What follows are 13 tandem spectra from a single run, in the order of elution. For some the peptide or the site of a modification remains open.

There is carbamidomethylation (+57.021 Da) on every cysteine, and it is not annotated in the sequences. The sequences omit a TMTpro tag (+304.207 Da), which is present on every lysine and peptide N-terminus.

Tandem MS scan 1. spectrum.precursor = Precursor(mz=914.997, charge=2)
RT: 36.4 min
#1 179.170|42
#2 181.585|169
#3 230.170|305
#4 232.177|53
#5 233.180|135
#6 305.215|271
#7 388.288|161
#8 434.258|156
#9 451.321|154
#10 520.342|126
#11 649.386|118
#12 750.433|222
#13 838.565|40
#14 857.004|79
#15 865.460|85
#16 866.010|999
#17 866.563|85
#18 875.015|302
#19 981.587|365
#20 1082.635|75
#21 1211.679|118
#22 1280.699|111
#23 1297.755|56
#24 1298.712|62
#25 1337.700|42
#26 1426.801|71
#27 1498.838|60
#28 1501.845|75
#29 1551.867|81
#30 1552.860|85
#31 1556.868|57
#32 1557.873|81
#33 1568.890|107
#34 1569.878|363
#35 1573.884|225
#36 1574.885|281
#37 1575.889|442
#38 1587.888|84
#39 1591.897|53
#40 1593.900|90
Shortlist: {"EKDTES(+79.97)K": "almost certain"}
Calculated mass: 1827.9801 Da
Source protein: Mature parasite-infected erythrocyte surface antigen (PF3D7_0500800, Q8I492)
Ion assignments: 305.215 cleaved tag; 434.258 b1; 451.321 y1; 520.342 y2-H3PO4; 649.386 y3-H3PO4; 750.433 y4-H3PO4; 838.565 a2; 865.460 y5-H3PO4; 866.010 prec-H3PO4^2+; 866.563 b2; 981.587 b3; 1082.635 b4; 1211.679 b5; 1280.699 b6-H3PO4; 1297.755 y6-H3PO4

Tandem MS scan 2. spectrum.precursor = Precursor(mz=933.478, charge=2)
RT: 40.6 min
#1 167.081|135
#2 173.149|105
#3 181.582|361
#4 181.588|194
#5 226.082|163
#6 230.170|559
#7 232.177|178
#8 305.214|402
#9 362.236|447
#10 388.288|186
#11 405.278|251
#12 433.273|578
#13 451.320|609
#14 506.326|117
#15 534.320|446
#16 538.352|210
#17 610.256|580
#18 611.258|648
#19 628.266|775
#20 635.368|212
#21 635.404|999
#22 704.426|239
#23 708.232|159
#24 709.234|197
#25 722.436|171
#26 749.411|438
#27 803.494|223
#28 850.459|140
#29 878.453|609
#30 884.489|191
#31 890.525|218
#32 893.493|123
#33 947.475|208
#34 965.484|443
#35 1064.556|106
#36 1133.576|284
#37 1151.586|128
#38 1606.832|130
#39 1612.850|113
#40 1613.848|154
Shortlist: {"GATTNESVS(+79.97)PSK": "almost certain"}
Calculated mass: 1864.9429 Da
Source protein: Nucleoporin NUP138, putative (PF3D7_0903500, Q8I3B3)
Ion assignments: 305.214 cleaved tag; 362.236 b1; 405.278 a2; 433.273 b2; 451.320 y1; 506.326 a3; 534.320 b3; 538.352 y2; 635.368 b4; 635.404 y3; 704.426 y4-H3PO4; 749.411 b5; 803.494 y5-H3PO4; 850.459 a6; 878.453 b6; 884.489 prec-H3PO4^2+; 890.525 y6-H3PO4; 947.475 b7-H2O; 965.484 b7; 1064.556 b8; 1133.576 b9-H3PO4

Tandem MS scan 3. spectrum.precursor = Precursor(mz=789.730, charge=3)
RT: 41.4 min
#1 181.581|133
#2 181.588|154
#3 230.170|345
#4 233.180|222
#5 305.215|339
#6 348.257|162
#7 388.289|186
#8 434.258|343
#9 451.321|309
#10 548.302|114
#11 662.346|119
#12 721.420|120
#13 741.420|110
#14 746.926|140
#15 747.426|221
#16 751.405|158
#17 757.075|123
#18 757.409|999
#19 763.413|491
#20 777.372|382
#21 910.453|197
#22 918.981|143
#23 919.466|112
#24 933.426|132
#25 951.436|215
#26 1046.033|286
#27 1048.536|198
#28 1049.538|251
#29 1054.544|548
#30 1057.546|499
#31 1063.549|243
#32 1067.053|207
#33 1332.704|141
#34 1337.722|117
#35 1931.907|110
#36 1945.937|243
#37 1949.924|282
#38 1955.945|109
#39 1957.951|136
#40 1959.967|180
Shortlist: {"ENNDSSIQSIRSNS(+79.97)K": "more likely than not", "ENNDSSIQSIRS(+79.97)NSK": "less likely", "ENNDSSIQS(+79.97)IRSNSK": "less likely"}
Source protein: Coronin (PF3D7_1251200, Q8I4S2)
Ion assignments for the first candidate: 305.215 cleaved tag; 434.258 b1; 451.321 y1; 548.302 b2; 662.346 b3; 721.420 y4-H3PO4; 746.926 y11-H3PO4^2+; 747.426 y11-H3PO4^2+ isotope; 757.075 prec-H3PO4^3+; 777.372 b4; 910.453 y13^2+; 933.426 b6-H2O; 951.436 b6

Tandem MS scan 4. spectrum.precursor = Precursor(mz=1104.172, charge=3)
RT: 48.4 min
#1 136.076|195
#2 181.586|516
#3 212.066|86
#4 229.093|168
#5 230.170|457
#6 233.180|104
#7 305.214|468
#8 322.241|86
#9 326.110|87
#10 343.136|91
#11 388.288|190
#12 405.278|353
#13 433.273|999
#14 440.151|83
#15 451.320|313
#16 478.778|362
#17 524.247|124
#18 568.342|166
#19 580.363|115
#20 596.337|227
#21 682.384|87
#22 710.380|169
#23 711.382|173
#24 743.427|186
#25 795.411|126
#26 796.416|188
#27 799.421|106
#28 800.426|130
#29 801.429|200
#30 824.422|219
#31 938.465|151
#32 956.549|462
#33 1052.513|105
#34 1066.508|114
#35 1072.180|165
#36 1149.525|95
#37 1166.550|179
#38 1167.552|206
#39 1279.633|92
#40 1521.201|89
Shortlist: {"QYNNNNNINS(+79.97)NNNYSSDGRYEK": "less likely", "QYNNNNNINSNNNYS(+79.97)SDGRYEK": "less likely", "QYNNNNNINSNNNYSS(+79.97)DGRYEK": "less likely", "QYNNNNNINSNNNY(+79.97)SSDGRYEK": "less likely"}
Source protein: Vacuolar protein sorting-associated protein 45 (PF3D7_0216400, O96243)
Ion assignments for the first candidate: 136.076 immonium Y; 229.093 internal-NN; 305.214 cleaved tag; 343.136 internal-NNN; 405.278 a1; 433.273 b1; 451.320 y1; 478.778 y5^2+; 568.342 a2; 580.363 y2; 596.337 b2; 682.384 a3; 710.380 b3; 743.427 y3; 824.422 b4; 938.465 b5; 956.549 y5; 1052.513 b6; 1149.525 b7-NH3; 1166.550 b7; 1167.552 b7 isotope; 1279.633 b8

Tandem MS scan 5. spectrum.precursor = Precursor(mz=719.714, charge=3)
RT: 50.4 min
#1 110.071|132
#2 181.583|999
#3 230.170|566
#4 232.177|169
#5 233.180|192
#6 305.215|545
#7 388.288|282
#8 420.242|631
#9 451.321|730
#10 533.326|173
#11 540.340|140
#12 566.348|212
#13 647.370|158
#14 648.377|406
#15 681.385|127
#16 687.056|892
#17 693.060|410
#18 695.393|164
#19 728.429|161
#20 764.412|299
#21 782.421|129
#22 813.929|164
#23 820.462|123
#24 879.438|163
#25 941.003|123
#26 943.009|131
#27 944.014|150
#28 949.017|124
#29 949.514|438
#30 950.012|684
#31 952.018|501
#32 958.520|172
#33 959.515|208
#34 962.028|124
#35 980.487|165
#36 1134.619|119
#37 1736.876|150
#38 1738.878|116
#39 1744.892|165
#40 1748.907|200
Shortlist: {"DINKTDS(+79.97)EDK": "almost certain"}
Calculated mass: 2156.1184 Da
Ion assignments: 305.215 cleaved tag; 420.242 b1; 451.321 y1; 533.326 b2; 540.340 b4^2+; 566.348 y2; 647.370 b3; 648.377 b6^2+; 687.056 prec-H3PO4^3+; 695.393 y3; 764.412 y4-H3PO4; 820.462 y9-H3PO4^2+; 879.438 y5-H3PO4; 980.487 y6-H3PO4

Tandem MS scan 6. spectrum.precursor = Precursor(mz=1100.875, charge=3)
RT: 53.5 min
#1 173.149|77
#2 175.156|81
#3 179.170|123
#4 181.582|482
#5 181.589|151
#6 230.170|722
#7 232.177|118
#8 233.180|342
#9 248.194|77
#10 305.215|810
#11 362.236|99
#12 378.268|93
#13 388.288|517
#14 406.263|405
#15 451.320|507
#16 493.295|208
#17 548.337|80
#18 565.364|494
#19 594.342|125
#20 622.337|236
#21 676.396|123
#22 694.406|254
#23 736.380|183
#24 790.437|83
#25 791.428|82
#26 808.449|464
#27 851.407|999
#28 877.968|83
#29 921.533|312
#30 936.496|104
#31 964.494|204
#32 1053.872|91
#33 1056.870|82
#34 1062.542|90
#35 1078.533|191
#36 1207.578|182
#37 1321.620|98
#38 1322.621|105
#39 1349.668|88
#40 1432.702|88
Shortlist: {"TSENDINENKTS(+79.97)ENDINENK": "more likely than not", "TSENDINENKT(+79.97)SENDINENK": "less likely"}
Source protein: Uncharacterized protein (PF3D7_0408100, Q9U0K5)
Ion assignments for the first candidate: 305.215 cleaved tag; 378.268 a1; 406.263 b1; 451.320 y1; 493.295 b2; 548.337 y2-NH3; 565.364 y2; 594.342 a3; 622.337 b3; 676.396 y3-H2O; 694.406 y3; 736.380 b4; 790.437 y4-H2O; 791.428 y4-NH3; 808.449 y4; 851.407 b5; 921.533 y5; 936.496 a6; 964.494 b6; 1078.533 b7; 1207.578 b8; 1321.620 b9; 1322.621 b9 isotope

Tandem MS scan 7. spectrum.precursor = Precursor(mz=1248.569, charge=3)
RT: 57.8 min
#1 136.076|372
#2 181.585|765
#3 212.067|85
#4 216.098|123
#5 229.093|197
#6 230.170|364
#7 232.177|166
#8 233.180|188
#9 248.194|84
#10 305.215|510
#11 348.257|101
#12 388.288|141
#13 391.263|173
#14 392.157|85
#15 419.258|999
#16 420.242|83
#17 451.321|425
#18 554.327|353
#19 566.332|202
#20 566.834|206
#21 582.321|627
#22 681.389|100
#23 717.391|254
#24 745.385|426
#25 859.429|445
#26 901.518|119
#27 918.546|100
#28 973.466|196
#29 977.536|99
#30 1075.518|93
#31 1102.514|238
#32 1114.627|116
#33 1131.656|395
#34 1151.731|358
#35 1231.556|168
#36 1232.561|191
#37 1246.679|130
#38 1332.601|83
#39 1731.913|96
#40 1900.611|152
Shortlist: {"NYYNNEETNNYQS(+79.97)SNTIDNVNNM(+15.99)RK": "less likely", "NYYNNEETNNYQSS(+79.97)NTIDNVNNM(+15.99)RK": "less likely", "NYYNNEETNNYQSSNT(+79.97)IDNVNNM(+15.99)RK": "less likely", "NYYNNEETNNY(+79.97)QSSNTIDNVNNM(+15.99)RK": "less likely"}
Source protein: Intron-binding protein aquarius, putative (PF3D7_1352700, Q8IDH3)
Ion assignments for the first candidate: 136.076 immonium Y; 216.098 internal-TN; 229.093 internal-NN; 305.215 cleaved tag; 391.263 a1; 392.157 internal-YNN; 419.258 b1; 451.321 y1; 554.327 a2; 582.321 b2; 717.391 a3; 745.385 b3; 859.429 b4; 918.546 y5-CH4SO; 973.466 b5; 1102.514 b6; 1131.656 y7-CH4SO; 1231.556 b7; 1232.561 b7 isotope; 1246.679 y8-CH4SO; 1332.601 b8

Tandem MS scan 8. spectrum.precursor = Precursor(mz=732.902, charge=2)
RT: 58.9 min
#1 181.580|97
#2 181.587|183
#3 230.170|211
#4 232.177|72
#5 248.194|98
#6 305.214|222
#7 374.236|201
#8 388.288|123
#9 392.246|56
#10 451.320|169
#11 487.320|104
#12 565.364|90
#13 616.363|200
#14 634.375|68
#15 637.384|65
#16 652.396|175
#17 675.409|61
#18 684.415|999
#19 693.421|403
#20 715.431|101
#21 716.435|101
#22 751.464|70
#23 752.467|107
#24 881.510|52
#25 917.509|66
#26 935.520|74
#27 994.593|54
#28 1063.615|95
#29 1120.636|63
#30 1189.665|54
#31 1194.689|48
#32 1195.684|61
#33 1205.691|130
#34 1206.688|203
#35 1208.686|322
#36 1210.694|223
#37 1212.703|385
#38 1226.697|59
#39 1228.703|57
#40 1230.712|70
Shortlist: {"S(+79.97)LEVSNK": "almost certain"}
Calculated mass: 1463.7882 Da
Source protein: Uncharacterized protein (PF3D7_0707200, C0H4L9)
Ion assignments: 305.214 cleaved tag; 451.320 y1; 487.320 b2-H3PO4; 565.364 y2; 616.363 b3-H3PO4; 634.375 y3-H2O; 652.396 y3; 715.431 b4-H3PO4; 751.464 y4

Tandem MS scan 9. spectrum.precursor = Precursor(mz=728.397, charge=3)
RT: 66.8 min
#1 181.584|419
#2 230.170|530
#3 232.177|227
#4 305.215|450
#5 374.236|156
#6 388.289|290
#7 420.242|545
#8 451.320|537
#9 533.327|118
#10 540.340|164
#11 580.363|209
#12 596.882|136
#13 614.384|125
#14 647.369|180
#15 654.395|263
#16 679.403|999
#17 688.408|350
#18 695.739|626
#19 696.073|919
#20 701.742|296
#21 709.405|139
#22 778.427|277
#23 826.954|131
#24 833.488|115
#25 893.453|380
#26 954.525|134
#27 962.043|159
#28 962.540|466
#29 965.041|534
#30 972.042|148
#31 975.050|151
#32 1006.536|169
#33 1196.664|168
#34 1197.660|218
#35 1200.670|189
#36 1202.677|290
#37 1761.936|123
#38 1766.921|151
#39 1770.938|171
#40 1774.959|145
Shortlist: {"DINKIDS(+79.97)EEK": "almost certain"}
Calculated mass: 2182.1704 Da
Ion assignments: 305.215 cleaved tag; 420.242 b1; 451.320 y1; 533.327 b2; 540.340 b4^2+; 580.363 y2; 596.882 b5^2+; 647.369 b3; 654.395 b6^2+; 695.739 prec-H3PO4^3+; 696.073 prec-H3PO4^3+ isotope; 709.405 y3; 778.427 y4-H3PO4; 833.488 y9-H3PO4^2+; 893.453 y5-H3PO4; 1006.536 y6-H3PO4

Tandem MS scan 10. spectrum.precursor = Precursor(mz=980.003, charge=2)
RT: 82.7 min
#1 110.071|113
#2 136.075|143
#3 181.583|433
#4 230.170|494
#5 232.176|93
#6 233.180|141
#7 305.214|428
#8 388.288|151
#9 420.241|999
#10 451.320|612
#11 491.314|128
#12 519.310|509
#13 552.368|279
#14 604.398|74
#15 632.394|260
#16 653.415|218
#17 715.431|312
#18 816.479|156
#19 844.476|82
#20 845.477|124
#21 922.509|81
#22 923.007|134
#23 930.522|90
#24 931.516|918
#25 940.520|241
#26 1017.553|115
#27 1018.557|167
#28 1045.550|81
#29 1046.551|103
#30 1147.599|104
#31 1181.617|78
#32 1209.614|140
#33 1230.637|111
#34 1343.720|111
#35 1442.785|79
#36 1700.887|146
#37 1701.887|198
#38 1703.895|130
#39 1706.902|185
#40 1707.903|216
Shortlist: {"DVLT(+79.97)ESNYTTK": "highly likely"}
Calculated mass: 1957.9895 Da
Source protein: Uncharacterized protein (PF3D7_1354900, Q8IDF2)
Ion assignments: 136.075 immonium Y; 305.214 cleaved tag; 420.241 b1; 451.320 y1; 491.314 a2; 519.310 b2; 552.368 y2; 604.398 a3; 632.394 b3; 653.415 y3; 715.431 b4-H3PO4; 816.479 y4; 844.476 b5-H3PO4; 930.522 y5; 1017.553 y6; 1045.550 b7-H3PO4; 1046.551 b7-H3PO4 isotope

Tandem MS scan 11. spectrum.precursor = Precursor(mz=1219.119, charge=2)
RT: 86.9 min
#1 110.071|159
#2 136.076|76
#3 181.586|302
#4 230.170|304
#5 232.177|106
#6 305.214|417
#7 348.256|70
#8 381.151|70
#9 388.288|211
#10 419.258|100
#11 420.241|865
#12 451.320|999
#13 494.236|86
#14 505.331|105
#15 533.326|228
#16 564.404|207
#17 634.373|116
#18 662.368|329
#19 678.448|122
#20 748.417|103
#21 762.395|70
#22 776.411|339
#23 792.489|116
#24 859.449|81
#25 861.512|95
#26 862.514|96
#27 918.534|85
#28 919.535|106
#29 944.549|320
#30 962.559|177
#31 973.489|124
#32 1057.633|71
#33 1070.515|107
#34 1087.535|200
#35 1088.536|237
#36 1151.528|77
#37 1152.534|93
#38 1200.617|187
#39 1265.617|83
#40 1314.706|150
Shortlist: {"DLENM(+15.99)NNIITS(+79.97)NNIK": "highly likely", "DLENM(+15.99)NNIIT(+79.97)SNNIK": "less likely"}
Calculated mass: 2436.2217 Da
Source protein: Sox C-terminal domain-containing protein (PF3D7_1138000, Q8IHY4)
Ion assignments for the first candidate: 305.214 cleaved tag; 420.241 b1; 451.320 y1; 505.331 a2; 533.326 b2; 564.404 y2; 634.373 a3; 662.368 b3; 678.448 y3; 748.417 a4; 776.411 b4; 792.489 y4; 859.449 b5-CH4SO; 861.512 y5-H3PO4; 862.514 y5-H3PO4 isotope; 962.559 y6-H3PO4; 973.489 b6-CH4SO; 1087.535 b7-CH4SO; 1088.536 b7-CH4SO isotope; 1151.528 b7; 1152.534 b7 isotope; 1200.617 b8-CH4SO

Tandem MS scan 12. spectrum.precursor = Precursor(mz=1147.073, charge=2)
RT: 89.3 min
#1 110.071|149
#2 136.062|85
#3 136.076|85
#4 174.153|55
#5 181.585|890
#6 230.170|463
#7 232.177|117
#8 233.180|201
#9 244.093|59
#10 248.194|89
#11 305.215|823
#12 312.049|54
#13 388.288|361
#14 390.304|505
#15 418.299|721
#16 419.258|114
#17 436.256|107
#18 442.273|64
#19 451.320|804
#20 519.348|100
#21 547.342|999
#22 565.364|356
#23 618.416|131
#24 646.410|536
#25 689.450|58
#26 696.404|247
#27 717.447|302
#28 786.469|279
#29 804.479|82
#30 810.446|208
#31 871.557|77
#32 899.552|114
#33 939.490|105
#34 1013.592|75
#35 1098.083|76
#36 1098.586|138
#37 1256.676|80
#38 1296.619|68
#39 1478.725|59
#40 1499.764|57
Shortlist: {"IEVAS(+79.97)LNNEENMNK": "almost certain"}
Calculated mass: 2292.1318 Da
Source protein: Eukaryotic translation initiation factor 2-alpha kinase PK4 (PK4, C6KTB8)
Ion assignments: 244.093 internal-NE; 305.215 cleaved tag; 390.304 a1; 418.299 b1; 451.320 y1; 519.348 a2; 547.342 b2; 565.364 y2; 618.416 a3; 646.410 b3; 689.450 a4; 696.404 y3; 717.447 b4; 786.469 b5-H3PO4; 810.446 y4; 899.552 b6-H3PO4; 939.490 y5; 1013.592 b7-H3PO4; 1098.083 prec-H3PO4^2+; 1098.586 prec-H3PO4^2+ isotope; 1256.676 b9-H3PO4; 1296.619 y8; 1478.725 y10-H3PO4; 1499.764 b11-H3PO4

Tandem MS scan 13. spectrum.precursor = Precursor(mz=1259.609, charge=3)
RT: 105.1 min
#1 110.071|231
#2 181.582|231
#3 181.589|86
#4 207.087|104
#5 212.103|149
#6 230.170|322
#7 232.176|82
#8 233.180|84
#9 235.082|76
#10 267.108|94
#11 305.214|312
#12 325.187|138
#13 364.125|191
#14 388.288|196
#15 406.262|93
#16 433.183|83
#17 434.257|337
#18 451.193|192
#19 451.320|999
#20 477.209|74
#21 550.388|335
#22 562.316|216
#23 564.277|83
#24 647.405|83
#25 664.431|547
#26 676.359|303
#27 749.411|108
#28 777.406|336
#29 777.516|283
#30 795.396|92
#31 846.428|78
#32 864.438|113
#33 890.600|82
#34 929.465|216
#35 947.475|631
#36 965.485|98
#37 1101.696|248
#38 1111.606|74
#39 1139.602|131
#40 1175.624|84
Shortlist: {"EQNTSTPLPS(+79.97)HEIQTESMNS(+79.97)PNLLNVK": "about even", "EQNTSTPLPSHEIQTES(+79.97)MNS(+79.97)PNLLNVK": "less likely", "EQNTSTPLPSHEIQT(+79.97)ESMNS(+79.97)PNLLNVK": "less likely", "EQNTSTPLPS(+79.97)HEIQTES(+79.97)MNSPNLLNVK": "less likely"}
Source protein: Uncharacterized protein PFD1115c (PFD1115c, Q8IFN0)
Ion assignments for the first candidate: 110.071 immonium H; 212.103 internal-PN; 267.108 internal-HE; 305.214 cleaved tag; 325.187 internal-PNL; 406.262 a1; 434.257 b1; 451.320 y1; 550.388 y2; 562.316 b2; 647.405 y3-NH3; 664.431 y3; 676.359 b3; 749.411 a4; 777.406 b4; 777.516 y4; 846.428 b5-H2O; 864.438 b5; 890.600 y5; 947.475 b6-H2O; 965.485 b6; 1101.696 y7; 1175.624 b8

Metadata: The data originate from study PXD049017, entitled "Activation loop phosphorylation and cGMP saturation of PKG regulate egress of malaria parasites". The biological material was derived from Plasmodium falciparum 3D7. The study examines how stimulation loop phosphorylation (T695) and cGMP binding regulate the Plasmodium falciparum cGMP-dependent protein kinase PKG during egress. Schizonts from a PKG-GFP control line and rapamycin-treated T695A and T695E mutant lines were synchronised with compound 2, released for 15 minutes, and profiled by TMTpro 18-plex phosphoproteomics. All conditions are mixed in each run. Experimental condition: strain: 3D7; material: schizonts; treatment: compound 2 for 2 h then washout for 15 min; extract: phosphopeptides (SMOAC TiO2 and Fe-NTA), high pH reversed-phase fraction; tmt mix: PKG-GFP control, pkg T695A and pkg T695E lines (rapamycin treated), 3 biological x 2 technical replicates; fraction: 4. The proteins were cleaved with trypsin. Fragmentation was carried out by HCD, with Orbitrap Eclipse as the instrument.